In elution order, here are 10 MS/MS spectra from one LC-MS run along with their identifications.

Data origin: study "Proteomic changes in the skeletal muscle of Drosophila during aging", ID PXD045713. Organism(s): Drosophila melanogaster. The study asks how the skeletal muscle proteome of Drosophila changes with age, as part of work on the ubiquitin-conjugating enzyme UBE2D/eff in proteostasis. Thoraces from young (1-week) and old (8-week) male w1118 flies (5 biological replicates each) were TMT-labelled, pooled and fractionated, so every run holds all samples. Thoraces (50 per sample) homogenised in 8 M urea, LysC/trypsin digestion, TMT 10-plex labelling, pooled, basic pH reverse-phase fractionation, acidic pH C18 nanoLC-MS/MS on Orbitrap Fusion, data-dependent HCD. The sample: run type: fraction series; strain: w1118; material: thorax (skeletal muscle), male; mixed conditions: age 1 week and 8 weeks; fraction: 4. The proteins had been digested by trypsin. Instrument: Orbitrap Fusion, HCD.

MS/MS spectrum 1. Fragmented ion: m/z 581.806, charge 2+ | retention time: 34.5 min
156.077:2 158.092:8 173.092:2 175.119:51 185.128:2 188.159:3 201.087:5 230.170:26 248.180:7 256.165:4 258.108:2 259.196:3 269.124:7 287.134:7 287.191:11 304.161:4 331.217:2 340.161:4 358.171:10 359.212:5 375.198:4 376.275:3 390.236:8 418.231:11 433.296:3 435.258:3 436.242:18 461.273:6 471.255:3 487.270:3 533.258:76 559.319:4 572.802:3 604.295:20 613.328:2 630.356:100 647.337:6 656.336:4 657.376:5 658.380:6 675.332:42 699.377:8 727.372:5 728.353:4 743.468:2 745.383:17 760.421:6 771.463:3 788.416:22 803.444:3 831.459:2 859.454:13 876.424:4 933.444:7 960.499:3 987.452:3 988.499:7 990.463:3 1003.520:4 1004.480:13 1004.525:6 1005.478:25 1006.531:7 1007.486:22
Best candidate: [TMT6plex]-GMDAALAER
Estimated probability: 99%
Close rivals: none
Calculated mass: 1161.6015 Da | Share of listed intensity explained: 73% | From protein: MICOS complex subunit Mic60 (Mitofilin, P91928) | Position in protein: 525-533 | Precursor neutral mass: 1161.597 Da | Order taken from the database: none
Matched peaks: 158.09 (y1-NH3), 173.09 (internal AE-CO), 175.12 (y1), 185.13 (internal AL), 201.09 (internal AE), 230.17 (intact tag), 256.17 (internal AAL), 258.11 (internal DAA), 259.20 (a1), 287.13 (y2-NH3), 287.19 (b1), 304.16 (y2), 358.17 (y3-NH3), 375.20 (y3), 390.24 (a2), 418.23 (b2), 471.26 (y4-NH3), 533.26 (b3), 559.32 (y5), 572.80 (precursor-H2O++), 604.30 (b4), 613.33 (y6-NH3), 630.36 (y6), 647.34 (a5), 675.33 (b5), 727.37 (y7-H2O), 728.35 (y7-NH3), 745.38 (y7), 760.42 (a6), 788.42 (b6), 831.46 (a7), 859.45 (b7), 876.42 (y8), 960.50 (a8), 988.50 (b8)

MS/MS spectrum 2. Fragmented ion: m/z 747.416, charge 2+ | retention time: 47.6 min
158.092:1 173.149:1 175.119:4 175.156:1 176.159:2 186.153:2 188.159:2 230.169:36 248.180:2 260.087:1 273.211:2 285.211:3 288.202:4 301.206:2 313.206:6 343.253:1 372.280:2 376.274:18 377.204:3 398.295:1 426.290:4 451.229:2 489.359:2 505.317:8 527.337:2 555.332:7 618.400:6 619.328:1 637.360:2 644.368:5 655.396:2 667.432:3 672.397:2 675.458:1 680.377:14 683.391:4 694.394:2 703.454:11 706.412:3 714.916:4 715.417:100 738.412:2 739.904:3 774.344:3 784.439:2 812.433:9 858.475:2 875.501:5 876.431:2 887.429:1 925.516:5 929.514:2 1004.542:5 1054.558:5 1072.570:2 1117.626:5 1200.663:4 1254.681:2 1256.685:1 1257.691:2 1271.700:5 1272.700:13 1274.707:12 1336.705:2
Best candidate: [TMT6plex]-M[Oxidation]LEQEIEK[TMT6plex]
Estimated probability: 90%
Close rivals: none
Calculated mass: 1492.8213 Da | Share of listed intensity explained: 60% | From protein: Titin (sls, Q9I7U4) | Position in protein: 14807-14814 | Precursor neutral mass: 1492.817 Da | Order taken from the database: Q4-E5
Matched peaks: 230.17 (intact tag), 376.27 (y1), 377.20 (b1), 426.29 (b2-CH4SO), 505.32 (y2), 555.33 (b3-CH4SO), 618.40 (y3), 619.33 (b3), 683.39 (b4-CH4SO), 715.42 (precursor-CH4SO++), 738.41 (precursor-H2O++), 812.43 (b5-CH4SO), 858.48 (y5-NH3), 875.50 (y5), 876.43 (b5), 925.52 (b6-CH4SO), 1004.54 (y6), 1054.56 (b7-CH4SO), 1117.63 (y7)

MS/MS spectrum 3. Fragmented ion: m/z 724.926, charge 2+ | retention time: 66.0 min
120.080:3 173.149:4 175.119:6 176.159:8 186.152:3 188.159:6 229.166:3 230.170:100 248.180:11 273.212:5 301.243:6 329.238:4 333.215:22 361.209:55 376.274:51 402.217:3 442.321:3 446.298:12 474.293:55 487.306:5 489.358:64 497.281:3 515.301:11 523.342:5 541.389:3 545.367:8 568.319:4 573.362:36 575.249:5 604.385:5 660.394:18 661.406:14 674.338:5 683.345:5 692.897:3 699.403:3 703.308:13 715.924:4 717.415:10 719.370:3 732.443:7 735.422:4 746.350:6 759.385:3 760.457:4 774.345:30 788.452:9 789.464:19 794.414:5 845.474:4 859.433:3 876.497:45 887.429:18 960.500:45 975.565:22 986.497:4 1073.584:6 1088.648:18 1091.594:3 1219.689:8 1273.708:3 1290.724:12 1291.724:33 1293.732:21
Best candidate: [TMT6plex]-MLVSGAGDIK[TMT6plex]
Estimated probability: 99%
Close rivals: none
Calculated mass: 1447.8474 Da | Share of listed intensity explained: 69% | From protein: Chaperonin containing TCP1 subunit 6 (CCT6, Q9VXQ5) | Position in protein: 46-55 | Precursor neutral mass: 1447.837 Da | Order taken from the database: none
Matched peaks: 230.17 (intact tag), 333.22 (a1), 361.21 (b1), 376.27 (y1), 446.30 (a2), 474.29 (b2), 489.36 (y2), 545.37 (a3), 573.36 (b3), 604.39 (y3), 660.39 (b4), 661.41 (y4), 699.40 (b5-H2O), 715.92 (precursor-H2O++), 717.42 (b5), 732.44 (y5), 760.46 (a6), 788.45 (b6), 789.46 (y6), 845.47 (b7), 876.50 (y7), 960.50 (b8), 975.57 (y8), 1073.58 (b9), 1088.65 (y9)

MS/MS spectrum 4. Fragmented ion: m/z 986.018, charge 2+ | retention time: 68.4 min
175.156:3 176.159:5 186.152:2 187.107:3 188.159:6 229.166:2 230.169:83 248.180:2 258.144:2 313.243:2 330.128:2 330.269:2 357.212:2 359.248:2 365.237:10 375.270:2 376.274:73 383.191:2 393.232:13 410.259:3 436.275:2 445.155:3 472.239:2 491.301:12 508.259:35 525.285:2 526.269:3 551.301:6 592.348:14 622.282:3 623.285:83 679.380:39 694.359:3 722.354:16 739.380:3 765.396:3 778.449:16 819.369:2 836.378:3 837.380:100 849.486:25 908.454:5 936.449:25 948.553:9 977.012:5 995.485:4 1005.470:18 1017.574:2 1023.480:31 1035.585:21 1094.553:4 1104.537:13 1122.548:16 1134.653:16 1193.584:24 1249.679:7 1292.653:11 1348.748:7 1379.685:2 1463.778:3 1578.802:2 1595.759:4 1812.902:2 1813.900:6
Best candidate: [TMT6plex]-YDDVDVSVAVSTDK[TMT6plex]
Estimated probability: 99%
Close rivals: none
Calculated mass: 1970.0250 Da | Share of listed intensity explained: 92% | Precursor neutral mass: 1970.021 Da | Order taken from the database: none
Matched peaks: 187.11 (internal VS), 230.17 (intact tag), 258.14 (internal SVA), 330.13 (internal DDV), 357.21 (internal VSVA), 359.25 (y1-NH3), 365.24 (a1), 376.27 (y1), 393.23 (b1), 445.16 (internal DDVD), 491.30 (y2), 508.26 (b2), 592.35 (y3), 623.29 (b3), 679.38 (y4), 694.36 (a4), 722.35 (b4), 778.45 (y5), 819.37 (b5-H2O), 837.38 (b5), 849.49 (y6), 908.45 (a6), 936.45 (b6), 948.55 (y7), 977.01 (precursor-H2O++), 995.49 (a7), 1005.47 (b7-H2O), 1017.57 (y8-H2O), 1023.48 (b7), 1035.59 (y8), 1094.55 (a8), 1104.54 (b8-H2O), 1122.55 (b8), 1134.65 (y9), 1193.58 (b9), 1249.68 (y10), 1292.65 (b10), 1348.75 (y11), 1379.69 (b11), 1463.78 (y12), 1578.80 (y13), 1595.76 (b13)

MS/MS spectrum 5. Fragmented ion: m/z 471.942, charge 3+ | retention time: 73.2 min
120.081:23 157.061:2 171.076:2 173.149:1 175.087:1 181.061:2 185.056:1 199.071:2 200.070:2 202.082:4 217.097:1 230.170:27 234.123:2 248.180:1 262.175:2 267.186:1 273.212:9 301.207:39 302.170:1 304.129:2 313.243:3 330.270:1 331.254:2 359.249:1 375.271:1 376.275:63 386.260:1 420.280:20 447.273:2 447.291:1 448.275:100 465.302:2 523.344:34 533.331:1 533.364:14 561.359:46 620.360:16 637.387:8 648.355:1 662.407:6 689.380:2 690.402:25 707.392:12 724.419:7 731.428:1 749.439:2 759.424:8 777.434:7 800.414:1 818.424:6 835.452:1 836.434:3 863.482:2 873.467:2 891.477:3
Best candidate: [TMT6plex]-AFIESNFK[TMT6plex]
Estimated probability: 99%
Close rivals: none
Calculated mass: 1412.8069 Da | Share of listed intensity explained: 91% | From protein: GH15296p (Scp1, Q8MSI2) | Position in protein: 104-111 | Precursor neutral mass: 1412.804 Da | Order taken from the database: none
Matched peaks: 120.08 (imm(F)), 202.08 (internal SN), 230.17 (intact tag), 262.18 (y2++), 273.21 (a1), 301.21 (b1), 359.25 (y1-NH3), 376.28 (y1), 420.28 (a2), 448.28 (b2), 523.34 (y2), 533.36 (a3), 561.36 (b3), 620.36 (y3-NH3), 637.39 (y3), 662.41 (a4), 690.40 (b4), 707.39 (y4-NH3), 724.42 (y4), 749.44 (a5), 759.42 (b5-H2O), 777.43 (b5), 835.45 (y5-H2O), 836.43 (y5-NH3), 863.48 (a6), 873.47 (b6-H2O), 891.48 (b6)

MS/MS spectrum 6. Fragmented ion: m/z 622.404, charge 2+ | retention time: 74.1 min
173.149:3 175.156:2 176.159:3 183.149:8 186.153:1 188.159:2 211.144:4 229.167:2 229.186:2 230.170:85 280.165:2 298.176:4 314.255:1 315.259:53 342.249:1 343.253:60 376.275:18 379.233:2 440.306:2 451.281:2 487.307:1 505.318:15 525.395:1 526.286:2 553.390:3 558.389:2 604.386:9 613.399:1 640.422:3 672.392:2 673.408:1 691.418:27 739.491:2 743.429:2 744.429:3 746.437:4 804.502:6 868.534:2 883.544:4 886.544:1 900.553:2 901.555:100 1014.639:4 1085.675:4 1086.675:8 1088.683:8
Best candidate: [TMT6plex]-IPISVEK[TMT6plex]
Estimated probability: 99%
Close rivals: none
Calculated mass: 1242.7953 Da | Share of listed intensity explained: 87% | From protein: Acetyl-CoA carboxylase, isoform A (Acc, A1Z784) | Position in protein: 1046-1052 | Precursor neutral mass: 1242.793 Da | Order taken from the database: none
Matched peaks: 183.15 (internal PI-CO), 211.14 (internal PI), 230.17 (intact tag), 280.17 (internal PIS-H2O), 298.18 (internal PIS), 315.26 (a1), 343.25 (b1), 376.28 (y1), 440.31 (b2), 451.28 (y6++), 487.31 (y2-H2O), 505.32 (y2), 525.40 (a3), 526.29 (internal PISVE), 553.39 (b3), 604.39 (y3), 613.40 (precursor-H2O++), 640.42 (b4), 673.41 (y4-H2O), 691.42 (y4), 739.49 (b5), 804.50 (y5), 868.53 (b6), 883.54 (y6-H2O), 901.56 (y6)

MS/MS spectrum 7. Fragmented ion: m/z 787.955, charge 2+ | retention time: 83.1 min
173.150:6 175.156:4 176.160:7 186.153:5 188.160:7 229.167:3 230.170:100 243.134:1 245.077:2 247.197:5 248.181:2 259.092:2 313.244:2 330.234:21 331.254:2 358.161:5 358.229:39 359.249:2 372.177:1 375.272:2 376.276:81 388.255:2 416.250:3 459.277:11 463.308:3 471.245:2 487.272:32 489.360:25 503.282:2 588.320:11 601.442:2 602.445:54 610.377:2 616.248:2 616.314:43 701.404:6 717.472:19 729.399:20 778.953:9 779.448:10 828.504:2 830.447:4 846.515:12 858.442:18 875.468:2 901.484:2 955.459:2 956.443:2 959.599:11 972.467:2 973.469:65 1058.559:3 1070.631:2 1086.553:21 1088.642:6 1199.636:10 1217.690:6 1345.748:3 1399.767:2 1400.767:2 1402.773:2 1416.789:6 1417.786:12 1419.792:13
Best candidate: [TMT6plex]-QEELEDLIK[TMT6plex]
Estimated probability: 99%
Close rivals: none
Calculated mass: 1573.8969 Da | Share of listed intensity explained: 86% | From protein: Paramyosin, short form (Prm, P35416) | Position in protein: 134-142 | Precursor neutral mass: 1573.895 Da | Order taken from the database: none
Matched peaks: 230.17 (intact tag), 243.13 (internal EL), 245.08 (internal ED), 259.09 (internal EE), 330.23 (a1), 358.16 (internal LED), 358.23 (b1), 359.25 (y1-NH3), 372.18 (internal EEL), 376.28 (y1), 459.28 (a2), 471.25 (internal LEDL), 487.27 (b2), 489.36 (y2), 588.32 (a3), 602.45 (y3), 616.31 (b3), 701.40 (a4), 717.47 (y4), 729.40 (b4), 778.95 (precursor-H2O++), 779.45 (precursor-NH3++), 828.50 (y5-H2O), 830.45 (a5), 846.52 (y5), 858.44 (b5), 955.46 (b6-H2O), 956.44 (b6-NH3), 959.60 (y6), 973.47 (b6), 1058.56 (a7), 1070.63 (y7-H2O), 1086.55 (b7), 1088.64 (y7), 1199.64 (b8), 1217.69 (y8)

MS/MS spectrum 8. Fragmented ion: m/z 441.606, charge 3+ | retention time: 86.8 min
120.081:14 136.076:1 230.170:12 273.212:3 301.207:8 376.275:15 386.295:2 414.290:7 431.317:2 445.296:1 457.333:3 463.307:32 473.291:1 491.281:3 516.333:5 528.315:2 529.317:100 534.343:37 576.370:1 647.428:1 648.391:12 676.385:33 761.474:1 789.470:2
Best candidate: [TMT6plex]-ALDFIASK[TMT6plex]
Estimated probability: 99%
Close rivals: none
Calculated mass: 1321.8011 Da | Share of listed intensity explained: 95% | From protein: Alpha-actinin, sarcomeric (Actn, P18091) | Position in protein: 99-106 | Precursor neutral mass: 1321.796 Da | Order taken from the database: none
Matched peaks: 120.08 (imm(F)), 230.17 (intact tag), 273.21 (a1), 301.21 (b1), 376.28 (y1), 386.30 (a2), 414.29 (b2), 445.30 (y2-H2O), 463.31 (y2), 516.33 (y3-H2O), 529.32 (b3), 534.34 (y3), 647.43 (y4), 648.39 (a4), 676.39 (b4), 761.47 (a5), 789.47 (b5)

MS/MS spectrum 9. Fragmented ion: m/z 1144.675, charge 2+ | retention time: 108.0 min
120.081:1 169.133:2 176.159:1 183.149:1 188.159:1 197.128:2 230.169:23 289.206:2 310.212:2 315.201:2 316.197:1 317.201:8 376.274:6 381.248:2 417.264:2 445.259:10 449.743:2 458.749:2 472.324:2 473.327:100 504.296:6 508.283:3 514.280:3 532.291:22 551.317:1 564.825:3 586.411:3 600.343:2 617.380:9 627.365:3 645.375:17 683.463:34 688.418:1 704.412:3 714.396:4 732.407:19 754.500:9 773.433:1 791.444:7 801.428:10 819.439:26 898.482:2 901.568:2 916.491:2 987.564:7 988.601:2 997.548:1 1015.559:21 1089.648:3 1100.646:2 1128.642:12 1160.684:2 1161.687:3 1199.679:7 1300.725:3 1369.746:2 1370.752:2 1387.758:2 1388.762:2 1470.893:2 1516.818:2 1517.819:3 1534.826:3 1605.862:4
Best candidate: [TMT6plex]-SQSISSPVIATSFAPLPK[TMT6plex]
Estimated probability: 90%
Close rivals: none
Calculated mass: 2287.3193 Da | Share of listed intensity explained: 94% | From protein: LD43650p (Mtch, Q9V3Y4) | Position in protein: 294-311 | Precursor neutral mass: 2287.335 Da | Order taken from the database: none
Matched peaks: 120.08 (imm(F)), 169.13 (internal PV-CO), 197.13 (internal PV), 230.17 (intact tag), 289.21 (a1), 310.21 (internal PVI), 317.20 (b1), 376.27 (y1), 381.25 (internal PVIA), 417.26 (a2), 445.26 (b2), 473.33 (y2), 504.30 (a3), 514.28 (b3-H2O), 532.29 (b3), 586.41 (y3), 617.38 (a4), 627.37 (b4-H2O), 645.38 (b4), 683.46 (y4), 704.41 (a5), 714.40 (b5-H2O), 732.41 (b5), 754.50 (y5), 791.44 (a6), 801.43 (b6-H2O), 819.44 (b6), 898.48 (b7-H2O), 901.57 (y6), 916.49 (b7), 987.56 (a8), 988.60 (y7), 997.55 (b8-H2O), 1015.56 (b8), 1089.65 (y8), 1100.65 (a9), 1128.64 (b9), 1160.68 (y9), 1161.69 (y9 isotope), 1199.68 (b10), 1300.73 (b11), 1369.75 (b12-H2O), 1370.75 (b12-H2O isotope), 1387.76 (b12), 1388.76 (b12 isotope), 1516.82 (b13-H2O), 1517.82 (b13-H2O isotope), 1534.83 (b13), 1605.86 (b14)

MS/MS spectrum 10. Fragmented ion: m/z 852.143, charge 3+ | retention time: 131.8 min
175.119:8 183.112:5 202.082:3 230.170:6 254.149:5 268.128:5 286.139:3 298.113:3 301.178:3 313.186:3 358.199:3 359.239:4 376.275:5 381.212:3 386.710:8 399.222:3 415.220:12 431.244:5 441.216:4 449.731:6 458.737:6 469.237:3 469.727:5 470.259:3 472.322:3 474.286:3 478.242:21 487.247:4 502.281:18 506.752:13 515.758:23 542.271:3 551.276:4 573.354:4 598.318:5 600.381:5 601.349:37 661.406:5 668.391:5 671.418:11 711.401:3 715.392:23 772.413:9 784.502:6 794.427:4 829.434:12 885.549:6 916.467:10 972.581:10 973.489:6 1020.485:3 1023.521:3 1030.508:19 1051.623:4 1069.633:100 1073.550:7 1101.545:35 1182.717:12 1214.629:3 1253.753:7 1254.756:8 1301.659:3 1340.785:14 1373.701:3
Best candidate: [TMT6plex]-SNAVNGGSGGAISALPSTLAQLALR
Estimated probability: 99%
Close rivals: none
Calculated mass: 2553.4078 Da | Share of listed intensity explained: 72% | From protein: Protein peanut (pnut, P40797) | Position in protein: 6-30 | Precursor neutral mass: 2553.407 Da | Order taken from the database: S1-N2, A23-L24
Matched peaks: 175.12 (y1), 202.08 (internal GGS), 230.17 (intact tag), 268.13 (internal PST-H2O), 286.14 (internal PST), 313.19 (internal LAQ), 359.24 (y3), 399.22 (internal LPST), 431.24 (b2), 470.26 (internal PSTLA), 472.32 (y4), 474.29 (a3), 502.28 (b3), 573.35 (a4), 598.32 (internal PSTLAQ), 600.38 (y5), 601.35 (b4), 671.42 (y6), 715.39 (b5), 772.41 (b6), 784.50 (y7), 829.43 (b7), 885.55 (y8), 916.47 (b8), 972.58 (y9), 973.49 (b9), 1030.51 (b10), 1051.62 (y10-H2O), 1069.63 (y10), 1073.55 (a11), 1101.55 (b11), 1182.72 (y11), 1214.63 (b12), 1253.75 (y12), 1254.76 (y12 isotope), 1301.66 (b13), 1340.79 (y13)